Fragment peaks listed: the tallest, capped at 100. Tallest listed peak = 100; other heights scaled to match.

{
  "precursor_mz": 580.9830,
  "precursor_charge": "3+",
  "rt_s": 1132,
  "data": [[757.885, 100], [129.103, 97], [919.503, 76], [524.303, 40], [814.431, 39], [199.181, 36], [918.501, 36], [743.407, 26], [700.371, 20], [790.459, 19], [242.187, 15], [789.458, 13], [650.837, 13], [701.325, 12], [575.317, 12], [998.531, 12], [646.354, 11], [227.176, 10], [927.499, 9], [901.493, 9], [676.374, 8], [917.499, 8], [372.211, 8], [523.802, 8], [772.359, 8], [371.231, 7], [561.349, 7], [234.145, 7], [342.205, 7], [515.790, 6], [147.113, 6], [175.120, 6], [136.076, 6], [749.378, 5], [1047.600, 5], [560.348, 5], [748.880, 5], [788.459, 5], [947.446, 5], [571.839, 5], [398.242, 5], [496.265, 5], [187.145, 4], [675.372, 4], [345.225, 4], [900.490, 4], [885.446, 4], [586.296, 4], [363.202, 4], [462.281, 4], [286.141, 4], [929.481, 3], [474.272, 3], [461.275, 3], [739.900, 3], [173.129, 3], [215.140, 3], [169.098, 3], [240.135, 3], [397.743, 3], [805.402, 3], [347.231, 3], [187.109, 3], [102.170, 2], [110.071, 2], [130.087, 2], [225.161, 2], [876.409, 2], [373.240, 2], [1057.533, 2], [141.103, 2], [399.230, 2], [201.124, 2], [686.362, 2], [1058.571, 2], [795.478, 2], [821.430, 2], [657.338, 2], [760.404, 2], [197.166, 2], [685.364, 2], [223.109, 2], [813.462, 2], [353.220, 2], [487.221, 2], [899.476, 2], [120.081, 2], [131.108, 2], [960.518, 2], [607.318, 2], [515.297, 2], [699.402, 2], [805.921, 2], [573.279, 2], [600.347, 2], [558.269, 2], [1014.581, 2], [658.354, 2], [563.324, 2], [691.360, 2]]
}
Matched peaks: 175.120 y1 +R, 345.225 y3 +VA, 474.272 y4 +E, 575.317 y5 +T, 646.354 y6 +A, 743.407 y7 +P, 372.211 y7++, 929.481 y9 +DA, 1057.533 y10 +Q, 607.318 y11++ +R, 650.837 y12++ +S, 700.371 y13++ +V, 757.885 y14++ +D, 227.176 b2 +LL, 342.205 b3 +D, 927.499 b8, 998.531 b9 +A, 363.202 y7-H2O++, 691.360 y13-H2O++, 748.880 y14-H2O++, 749.378 y14-NH3++, 805.921 y15-NH3++, 199.181 a2, 240.135 internal APA
Leading candidate: LLDVSRQDAPATEVAR - 99%
PTMs: none | Elemental formula: C73H125N23O26 | Theoretical neutral mass: 1739.9166 Da | Precursor error: +6.1 ppm | Intensity explained: 34% | Bond coverage: 13 of 15 | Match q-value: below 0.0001 | Taxon: Nitratidesulfovibrio vulgaris | Precursor neutral mass: 1739.927 Da | Stretches of unproven order: V14-A15
Apparently also in the isolation window: LKELDVNLSK [z=2] - 147.113 y1, 234.145 y2, 242.187 b2, 347.231 y3, 371.231 b3, 461.275 y4, 675.372 y6, 788.459 y7, 917.499 y8

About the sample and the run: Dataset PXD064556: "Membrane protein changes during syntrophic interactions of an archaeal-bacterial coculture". The study covers Nitratidesulfovibrio vulgaris str. Hildenborough and Methanococcus maripaludis S2. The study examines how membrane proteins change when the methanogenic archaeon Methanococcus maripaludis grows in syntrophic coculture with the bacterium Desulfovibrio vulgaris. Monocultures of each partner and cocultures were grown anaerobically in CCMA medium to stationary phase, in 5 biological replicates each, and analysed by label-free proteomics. Conditions of this sample: material: whole cells; medium: CCMA medium, anaerobic, 37 °C; time: stationary phase. Digestion protease: trypsin. MS instrument: Orbitrap Exploris 480 | fragmentation: HCD.